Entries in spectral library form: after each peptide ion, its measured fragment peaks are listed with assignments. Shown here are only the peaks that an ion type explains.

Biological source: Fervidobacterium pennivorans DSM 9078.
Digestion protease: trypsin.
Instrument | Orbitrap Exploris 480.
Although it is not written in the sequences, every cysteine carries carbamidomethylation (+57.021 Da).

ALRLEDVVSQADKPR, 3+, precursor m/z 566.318
157.133	10 <a2>;
175.119	14 <y1>;
185.129	6 <b2>;
187.107	7 <int VS>;
200.636	4 <y3 2+>;
216.097	12 <int SQ>;
255.146	4 <y2-NH3>;
272.172	20 <y2>;
293.668	6 <y5 2+>;
348.693	6 <y6-H2O 2+>;
349.188	10 <y6-NH3 2+>;
349.694	12 <b6 2+>;
357.697	4 <y6 2+>;
399.232	7 <b7 2+>;
400.267	32 <y3>;
401.213	17 <y7 2+>;
450.749	6 <y8 2+>;
492.284	6 <b9 2+>;
515.292	26 <y4>;
560.310	5 <prec-H2O 3+>;
583.354	5 <b5>;
586.330	46 <y5>;
697.361	9 <y6-NH3>;
698.382	96 <b6>;
714.391	24 <y6>;
784.397	14 <y7-NH3>;
797.451	100 <b7>;
801.421	83 <y7>;
868.523	10 <a8>;
896.519	32 <b8>;
900.489	15 <y8>;
965.537	9 <b9-H2O>;
983.547	10 <b9>;
1111.603	4 <b10>
Posterior probability: 99%

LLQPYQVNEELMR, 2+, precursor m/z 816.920
136.075	20 <immonium Y>;
175.118	10 <y1>;
199.180	30 <a2>;
227.175	18 <b2>;
355.233	8 <b3>;
389.183	11 <int QPY>;
639.811	9 <y10 2+>;
694.834	17 <y11-H2O 2+>;
791.369	18 <y6>;
890.439	19 <y7>;
1018.496	15 <y8>;
1181.559	13 <y9>;
1278.612	100 <y10>;
1389.650	6 <y11-NH3>
Posterior probability: 99%